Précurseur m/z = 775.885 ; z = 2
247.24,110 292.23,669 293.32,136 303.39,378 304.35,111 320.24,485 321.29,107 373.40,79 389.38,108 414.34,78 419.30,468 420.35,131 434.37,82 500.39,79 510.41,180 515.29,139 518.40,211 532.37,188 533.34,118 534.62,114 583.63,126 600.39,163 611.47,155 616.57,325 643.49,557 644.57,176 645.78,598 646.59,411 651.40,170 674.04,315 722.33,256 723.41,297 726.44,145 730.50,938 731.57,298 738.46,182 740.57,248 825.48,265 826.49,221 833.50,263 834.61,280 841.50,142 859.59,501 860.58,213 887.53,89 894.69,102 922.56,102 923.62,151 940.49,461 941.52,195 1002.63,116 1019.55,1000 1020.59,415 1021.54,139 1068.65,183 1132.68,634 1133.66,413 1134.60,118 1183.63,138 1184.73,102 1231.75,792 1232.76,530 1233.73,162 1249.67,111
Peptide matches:
1. (+57.02)-YVVLC(+57.02)ESPQDKR [65%]
Neutral mass: 1549.755 Da
Ions assigned:
y2	303.39
y5	643.49
y6	730.50
y7	859.59
y8	1019.55
y8++	510.41
y9	1132.68
y10	1231.75
y10++	616.57
b2	320.24
b3	419.30
b4	532.37
y7-H2O	841.50
a2	292.23
b3 iso1	420.35
y5 iso1	644.57
y6 iso1	731.57
y7 iso1	860.58
y8 iso1	1020.59
y10 iso1	1232.76

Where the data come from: Source species: Homo sapiens. Recorded for this sample: strain: MDA-MB-231; material: cells; extract: avidin pulldown of biotinylated proteins. Proteins were digested with trypsin. Spectra were acquired on LTQ Orbitrap Velos. Fragment masses are of low resolution, good to about 0.5 m/z.